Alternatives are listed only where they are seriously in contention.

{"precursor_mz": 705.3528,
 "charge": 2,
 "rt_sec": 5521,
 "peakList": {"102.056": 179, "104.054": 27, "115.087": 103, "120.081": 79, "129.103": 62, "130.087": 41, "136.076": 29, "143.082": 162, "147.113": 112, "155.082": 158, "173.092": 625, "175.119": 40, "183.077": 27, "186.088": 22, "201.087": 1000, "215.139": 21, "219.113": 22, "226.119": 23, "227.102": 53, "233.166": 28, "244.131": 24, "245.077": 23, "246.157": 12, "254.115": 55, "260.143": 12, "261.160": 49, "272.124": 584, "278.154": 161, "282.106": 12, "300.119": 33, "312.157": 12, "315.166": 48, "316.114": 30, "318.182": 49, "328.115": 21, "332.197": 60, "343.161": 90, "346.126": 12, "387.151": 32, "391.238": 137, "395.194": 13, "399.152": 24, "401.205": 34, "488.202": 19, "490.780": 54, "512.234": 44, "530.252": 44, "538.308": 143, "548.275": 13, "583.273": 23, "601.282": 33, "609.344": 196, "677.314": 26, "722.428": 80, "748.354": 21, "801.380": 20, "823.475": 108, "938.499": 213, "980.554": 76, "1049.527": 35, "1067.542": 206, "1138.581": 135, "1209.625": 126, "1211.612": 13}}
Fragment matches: 147.113 (y1) | 278.154 (y2) | 391.238 (y3) | 538.308 (y4) | 609.344 (y5) | 722.428 (y6) | 823.475 (y7) | 938.499 (y8) | 1067.542 (y9) | 1138.581 (y10) | 1209.625 (y11) | 201.087 (b2) | 272.124 (b3) | 343.161 (b4) | 129.103 (y1-H2O) | 130.087 (y1-NH3) | 260.143 (y2-H2O) | 1049.527 (y9-H2O) | 183.077 (b2-H2O) | 254.115 (b3-H2O) | 173.092 (a2) | 244.131 (a3) | 315.166 (a4) | 115.087 (internal-AA-CO) | 143.082 (internal-AA) | 215.139 (internal-TI) | 219.113 (internal-AF) | 233.166 (internal-FL-CO) | 245.077 (internal-ED) | 261.160 (internal-FL) | 316.114 (internal-AED) | 328.115 (internal-EDT-H2O) | 332.197 (internal-IAF) | 346.126 (internal-EDT) | 387.151 (internal-AAED) | 401.205 (internal-DTIA) | 102.056 (immonium E) | 104.054 (immonium M) | 120.081 (immonium F)
Interpretation: AEAAEDTIAFLMK
Assignment confidence: high, 99%
Formula: C62H100N14O21S
Share of listed intensity explained: 86%
Precursor neutral mass: 1408.691 Da
Order not fixed by the main ion series: A1-E2

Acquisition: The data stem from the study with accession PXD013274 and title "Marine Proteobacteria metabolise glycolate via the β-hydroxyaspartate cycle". The sample was prepared from Paracoccus denitrificans PD1222. Proteins were proteolysed with trypsin. Instrument: Q Exactive.